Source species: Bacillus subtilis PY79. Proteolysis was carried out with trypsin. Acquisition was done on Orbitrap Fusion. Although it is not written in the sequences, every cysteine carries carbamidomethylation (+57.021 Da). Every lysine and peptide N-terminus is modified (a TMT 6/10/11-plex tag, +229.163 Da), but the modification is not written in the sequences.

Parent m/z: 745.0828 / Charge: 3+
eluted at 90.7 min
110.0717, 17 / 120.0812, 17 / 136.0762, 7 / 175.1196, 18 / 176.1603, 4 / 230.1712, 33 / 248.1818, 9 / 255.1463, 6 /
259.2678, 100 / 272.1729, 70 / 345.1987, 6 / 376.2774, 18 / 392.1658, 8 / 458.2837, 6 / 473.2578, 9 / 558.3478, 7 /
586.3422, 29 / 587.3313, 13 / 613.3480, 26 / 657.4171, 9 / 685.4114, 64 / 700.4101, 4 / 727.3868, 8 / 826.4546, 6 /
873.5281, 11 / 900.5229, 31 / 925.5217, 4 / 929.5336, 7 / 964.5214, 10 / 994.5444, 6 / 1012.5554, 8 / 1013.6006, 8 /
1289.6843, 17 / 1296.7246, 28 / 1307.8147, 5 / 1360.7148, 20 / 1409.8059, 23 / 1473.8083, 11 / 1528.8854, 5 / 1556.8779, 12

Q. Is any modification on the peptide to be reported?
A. Yes. Modification entry: oxidation on M2.

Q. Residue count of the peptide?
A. It has 15 residues.

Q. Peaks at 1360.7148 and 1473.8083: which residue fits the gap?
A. The gap is 113.0935, which matches leucine or isoleucine (L/I), residue mass 113.0841.

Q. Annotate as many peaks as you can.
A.
- 175.12: y1 +R
- 272.17: y2 +P
- 873.53: y7
- 345.20: b1 +D
- 964.52: b4 +M[Oxidation]KD
- 1289.68: b7 +LPD
- 1360.71: b8 +A
- 1473.81: b9 +L
- 255.15: y2-NH3
- 900.52: b4-CH4SO
- 1013.60: b5-CH4SO
- 1296.72: b8-CH4SO
- 1409.81: b9-CH4SO
- 1556.88: b10-CH4SO
- 120.08: F immonium
- 230.17: tag ion

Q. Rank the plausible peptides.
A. DM[Oxidation]KDLPDALFIIDPR
Posterior probability: 0.99

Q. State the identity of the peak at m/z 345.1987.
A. The ion observed at m/z 345.1987 is b1. It represents the first residue (D), charge 1+.

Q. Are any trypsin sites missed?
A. After K3; 1 in total.

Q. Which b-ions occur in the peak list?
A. b1, b4, b7, b8 and b9.